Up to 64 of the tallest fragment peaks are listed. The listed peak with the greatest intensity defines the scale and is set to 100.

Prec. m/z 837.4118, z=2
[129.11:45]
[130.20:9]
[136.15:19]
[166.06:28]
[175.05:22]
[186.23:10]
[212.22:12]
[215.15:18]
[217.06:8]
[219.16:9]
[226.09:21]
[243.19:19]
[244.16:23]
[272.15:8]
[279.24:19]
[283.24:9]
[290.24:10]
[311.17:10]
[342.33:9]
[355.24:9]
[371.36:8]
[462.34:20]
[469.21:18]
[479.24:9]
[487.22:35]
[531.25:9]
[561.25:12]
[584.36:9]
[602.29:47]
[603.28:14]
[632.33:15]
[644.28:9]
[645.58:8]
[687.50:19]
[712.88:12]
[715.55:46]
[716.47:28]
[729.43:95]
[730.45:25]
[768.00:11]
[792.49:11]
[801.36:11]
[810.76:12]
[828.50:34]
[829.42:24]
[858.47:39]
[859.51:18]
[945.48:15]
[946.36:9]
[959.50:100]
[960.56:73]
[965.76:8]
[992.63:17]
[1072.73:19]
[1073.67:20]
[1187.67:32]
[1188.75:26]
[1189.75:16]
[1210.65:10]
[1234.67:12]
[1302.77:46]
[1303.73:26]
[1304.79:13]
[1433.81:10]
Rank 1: AGDKDDITEPAVCALR
Certainty: 0.99
Competing matches: none found
Elemental formula: C69H116N20O26S
Calculated mass: 1672.8090 Da
Share of listed intensity explained: 66%
Backbone bonds with an ion: 12 of 15
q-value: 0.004
Measured neutral mass: 1672.809 Da
Order not shown by the fragments: A1-G2, C13-L15
Labelled peaks:
175.05: y1
462.34: y4
561.25: y5
632.33: y6
729.43: y7
858.47: y8
959.50: y9
1072.73: y10
1187.67: y11
1302.77: y12
129.11: b2
244.16: b3
487.22: b5
602.29: b6
715.55: b7
945.48: b9
342.33: y3-NH3
226.09: b3-H2O
355.24: b4-NH3
469.21: b5-H2O
584.36: b6-H2O
828.50: prec-H2O^2
603.28: b6+i
730.45: y7+i
859.51: y8+i
946.36: b9+i
960.56: y9+i
1188.75: y11+i
1303.73: y12+i

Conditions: Source species: Homo sapiens. The proteins underwent trypsin digestion. MS instrument: Orbitrap Fusion Lumos. Expect fragment mass errors of up to 0.5 m/z.